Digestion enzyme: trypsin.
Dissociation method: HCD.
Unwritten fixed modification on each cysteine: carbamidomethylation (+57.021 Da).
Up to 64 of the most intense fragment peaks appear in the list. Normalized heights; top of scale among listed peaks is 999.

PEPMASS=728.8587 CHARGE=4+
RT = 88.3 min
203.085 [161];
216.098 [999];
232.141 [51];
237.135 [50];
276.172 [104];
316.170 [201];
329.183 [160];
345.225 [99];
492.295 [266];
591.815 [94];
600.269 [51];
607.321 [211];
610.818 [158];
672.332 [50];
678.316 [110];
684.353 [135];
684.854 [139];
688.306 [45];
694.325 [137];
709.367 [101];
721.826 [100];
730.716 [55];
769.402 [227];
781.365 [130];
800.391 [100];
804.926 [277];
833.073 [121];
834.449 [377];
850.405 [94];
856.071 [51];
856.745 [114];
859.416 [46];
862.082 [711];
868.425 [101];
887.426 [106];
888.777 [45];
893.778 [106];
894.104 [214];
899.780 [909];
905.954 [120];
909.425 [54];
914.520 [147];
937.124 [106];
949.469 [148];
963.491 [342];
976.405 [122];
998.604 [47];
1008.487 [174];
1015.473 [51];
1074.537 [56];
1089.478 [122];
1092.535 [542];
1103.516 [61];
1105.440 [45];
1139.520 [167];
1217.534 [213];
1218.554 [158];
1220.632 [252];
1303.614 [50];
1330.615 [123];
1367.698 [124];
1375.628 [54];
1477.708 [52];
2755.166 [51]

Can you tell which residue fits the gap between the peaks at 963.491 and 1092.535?
The interval measures 129.044 and matches glutamate (E), residue mass 129.043.

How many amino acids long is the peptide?
Length: 27 residues.

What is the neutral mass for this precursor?
Result 2911.406 Da; calc: (m/z − 1.00728) × 4.

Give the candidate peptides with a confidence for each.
{"SQLSGREEQSSDAGLFKEEGGLDFLGR": "almost certain"}

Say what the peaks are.
216.098 b2
232.141 y2
276.172 int(FK)
329.183 b3
345.225 y3
492.295 y4
607.321 y5
610.818 y11^2+
684.353 y12^2+
684.854 y12^2+ isotope
688.306 b13^2+
769.402 y14^2+
804.926 y15^2+
833.073 y23^3+
834.449 y8
862.082 y24^3+
887.426 b8
899.780 y25^3+
905.954 y17^2+
949.469 y18^2+
963.491 y9
1015.473 b9
1092.535 y10
1220.632 y11
1367.698 y12

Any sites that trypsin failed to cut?
Cleavage did not occur after R6 and K17; the total is 2.

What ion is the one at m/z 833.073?
m/z: 833.073 | Ion: y23^3+ | Description: the last 23 residues (GREEQSSDAGLFKEEGGLDFLGR), charge 3+

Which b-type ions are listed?
b2, b3, b8, b9 and b13.